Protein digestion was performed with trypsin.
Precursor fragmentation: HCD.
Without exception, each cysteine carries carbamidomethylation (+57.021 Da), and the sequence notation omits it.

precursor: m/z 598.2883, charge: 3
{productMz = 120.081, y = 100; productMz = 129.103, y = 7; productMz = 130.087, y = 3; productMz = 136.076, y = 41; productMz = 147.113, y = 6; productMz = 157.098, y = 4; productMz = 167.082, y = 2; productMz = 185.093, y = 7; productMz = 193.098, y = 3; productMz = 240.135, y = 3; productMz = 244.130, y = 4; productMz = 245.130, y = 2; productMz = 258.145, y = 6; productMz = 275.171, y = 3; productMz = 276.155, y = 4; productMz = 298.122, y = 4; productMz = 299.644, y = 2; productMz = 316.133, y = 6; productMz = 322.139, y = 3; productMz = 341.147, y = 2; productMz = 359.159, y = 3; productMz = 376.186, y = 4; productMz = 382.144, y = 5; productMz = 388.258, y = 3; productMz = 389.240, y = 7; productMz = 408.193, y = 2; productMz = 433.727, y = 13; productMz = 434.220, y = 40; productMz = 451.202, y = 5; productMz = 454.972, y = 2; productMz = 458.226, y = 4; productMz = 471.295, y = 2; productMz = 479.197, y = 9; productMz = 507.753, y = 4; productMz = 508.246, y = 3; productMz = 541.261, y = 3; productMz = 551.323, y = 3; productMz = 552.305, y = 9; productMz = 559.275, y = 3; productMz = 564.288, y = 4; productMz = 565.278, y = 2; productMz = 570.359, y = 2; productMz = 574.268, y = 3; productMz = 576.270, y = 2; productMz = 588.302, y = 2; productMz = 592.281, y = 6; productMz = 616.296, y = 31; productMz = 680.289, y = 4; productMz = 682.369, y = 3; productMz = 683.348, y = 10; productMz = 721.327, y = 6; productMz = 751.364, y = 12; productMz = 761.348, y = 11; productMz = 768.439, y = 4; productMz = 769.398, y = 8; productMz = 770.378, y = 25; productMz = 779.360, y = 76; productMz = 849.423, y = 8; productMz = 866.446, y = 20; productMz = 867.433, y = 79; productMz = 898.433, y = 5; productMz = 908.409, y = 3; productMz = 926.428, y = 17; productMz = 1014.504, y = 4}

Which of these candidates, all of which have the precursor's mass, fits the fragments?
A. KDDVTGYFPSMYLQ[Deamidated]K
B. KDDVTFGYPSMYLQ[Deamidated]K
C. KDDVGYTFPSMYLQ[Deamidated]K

A; KDDVTGYFPSMYLQ[Deamidated]K. Matched b and y ions per candidate: 17 for A, 13 for B and 15 for C.

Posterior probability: 99%
Peak identities: 120.081 Imm-F, 129.103 y_1-H2O, 130.087 y_1-NH3, 136.076 Imm-Y, 147.113 y_1, 157.098 internal PS-CO, 167.082 internal PS-H2O, 185.093 internal PS, 244.130 b_2, 245.130 internal FP, 258.145 y_2-H2O, 276.155 y_2, 298.122 internal PSM-H2O, 299.644 b_6-H2O++, 316.133 internal PSM, 322.139 internal TGY, 341.147 b_3-H2O, 359.159 b_3, 382.144 internal SMY, 389.240 y_3, 408.193 internal YFP, 434.220 y_7++, 458.226 b_4, 479.197 internal PSMY, 507.753 y_8++, 541.261 b_5-H2O, 552.305 y_4, 559.275 b_5, 588.302 a_6, 592.281 precursor-H2O+++, 616.296 b_6, 683.348 y_5, 721.327 internal PSMYLQ[Deamidated], 751.364 a_7, 761.348 b_7-H2O, 770.378 y_6, 779.360 b_7, 849.423 y_7-H2O, 867.433 y_7, 898.433 a_8, 908.409 b_8-H2O, 926.428 b_8, 1014.504 y_8